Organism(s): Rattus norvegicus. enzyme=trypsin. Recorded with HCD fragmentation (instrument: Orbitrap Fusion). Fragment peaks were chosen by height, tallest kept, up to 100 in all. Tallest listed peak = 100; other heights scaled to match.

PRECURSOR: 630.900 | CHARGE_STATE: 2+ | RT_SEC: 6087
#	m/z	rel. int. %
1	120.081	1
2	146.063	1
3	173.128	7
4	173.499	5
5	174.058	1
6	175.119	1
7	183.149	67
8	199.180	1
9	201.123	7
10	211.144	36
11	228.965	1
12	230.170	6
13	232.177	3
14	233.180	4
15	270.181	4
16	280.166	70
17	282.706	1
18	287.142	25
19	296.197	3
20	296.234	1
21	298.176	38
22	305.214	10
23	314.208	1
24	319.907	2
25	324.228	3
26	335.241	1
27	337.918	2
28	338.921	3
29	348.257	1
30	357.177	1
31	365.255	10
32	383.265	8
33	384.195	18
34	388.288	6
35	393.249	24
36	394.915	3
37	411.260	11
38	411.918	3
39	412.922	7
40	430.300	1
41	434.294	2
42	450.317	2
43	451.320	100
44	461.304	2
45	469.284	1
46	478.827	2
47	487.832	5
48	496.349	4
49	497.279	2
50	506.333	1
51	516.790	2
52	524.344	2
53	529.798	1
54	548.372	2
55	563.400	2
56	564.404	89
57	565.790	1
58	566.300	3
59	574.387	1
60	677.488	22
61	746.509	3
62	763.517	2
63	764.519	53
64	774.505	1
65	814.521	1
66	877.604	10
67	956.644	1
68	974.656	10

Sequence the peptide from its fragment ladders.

With m/z 630.900 and charge 2+, the precursor has a neutral mass of 1259.785 Da.

In the y series, reading runs from the C-terminus and begins at water plus a proton (19.018):
y1 451.320: +432.302 = K(+304.21)
y2 564.404: +113.084 = L/I
y3 677.488: +113.084 = L/I
y4 764.519: +87.031 = S
y5 877.604: +113.085 = L/I
y6 974.656: +97.052 = P
From the last y ion to the whole peptide (MH+): 286.14 = a gap (residues unknown)

Take a proton (1.007) as the start and read the b series from the N-terminus:
b1 174.058: +173.051 = M with the terminal +42.01
b2 287.142: +113.084 = L/I
b3 384.195: +97.053 = P
b4 497.279: +113.084 = L/I

Assigned peptide [+42.0106]-MLPLSLLK[+304.2071], theoretical mass 1259.785 Da. The masses do not tell L from I, so that choice is not read from the ladders.

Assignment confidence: near certain
Marked peaks: a1+ = 146.063, internal LS-CO = 173.128, b1+ = 174.058, internal LP-CO = 183.149, internal LS = 201.123, internal LP = 211.144, internal PLS-H2O = 280.166, b2+ = 287.142, internal LSL-H2O = 296.197, internal PLS = 298.176, cleaved tag = 305.214, internal LSL = 314.208, internal LPL = 324.228, b3+ = 384.195, internal LPLS = 411.260, y5-H2O++ = 430.300, y1-NH3+ = 434.294, y1+ = 451.320, a4+ = 469.284, y6-H2O++ = 478.827, y6++ = 487.832, b4+ = 497.279, internal PLSLL = 524.344, y2+ = 564.404, b5-H2O+ = 566.300, y3+ = 677.488, y4-H2O+ = 746.509, y4+ = 764.519, y5+ = 877.604, y6-H2O+ = 956.644, y6+ = 974.656